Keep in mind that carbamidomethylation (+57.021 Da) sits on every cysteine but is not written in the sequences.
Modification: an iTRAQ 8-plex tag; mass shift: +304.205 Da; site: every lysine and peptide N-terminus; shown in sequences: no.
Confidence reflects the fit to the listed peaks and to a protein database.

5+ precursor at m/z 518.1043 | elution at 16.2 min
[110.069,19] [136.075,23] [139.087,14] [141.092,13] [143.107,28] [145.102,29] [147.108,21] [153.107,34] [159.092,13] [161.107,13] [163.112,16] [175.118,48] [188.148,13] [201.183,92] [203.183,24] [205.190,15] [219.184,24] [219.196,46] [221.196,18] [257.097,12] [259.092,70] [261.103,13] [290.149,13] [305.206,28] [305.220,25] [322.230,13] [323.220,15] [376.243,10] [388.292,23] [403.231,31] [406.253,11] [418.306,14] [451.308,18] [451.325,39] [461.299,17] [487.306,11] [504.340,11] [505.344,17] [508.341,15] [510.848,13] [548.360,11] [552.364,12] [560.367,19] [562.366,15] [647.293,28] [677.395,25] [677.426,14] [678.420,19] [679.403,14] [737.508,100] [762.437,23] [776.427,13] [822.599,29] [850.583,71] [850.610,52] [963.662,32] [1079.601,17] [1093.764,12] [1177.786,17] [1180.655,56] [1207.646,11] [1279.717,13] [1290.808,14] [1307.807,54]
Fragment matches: {"175.12": "y1 +R", "290.15": "y2 +D", "403.23": "y3 +I", "647.29": "y5 +ED", "1079.60": "y6 +K", "1180.66": "y7 +T", "1279.72": "y8 +V", "737.51": "b1 +K", "850.61": "b2 +L", "963.66": "b3 +L", "510.85": "b4++ +G", "1307.81": "b7 +TGE", "552.36": "b5-H2O++", "1290.81": "b7-NH3", "822.60": "a2"}
Interpretation: KLLGTGEVTKEDIDR (prob. 99%)
Modified residues: only the fixed ones | Calculated mass: 2585.5156 Da | Precursor error: -11.8 ppm | Matched intensity: 32% | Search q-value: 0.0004

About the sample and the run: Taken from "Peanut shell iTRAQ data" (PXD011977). Sample origin: Arachis hypogaea. Experimental condition: run type: fraction series; material: shell; extract: high-pH reversed-phase peptide fraction; itraq channels: mixed treatment conditions. Cleaved with trypsin. MS/MS acquired on TripleTOF 5600.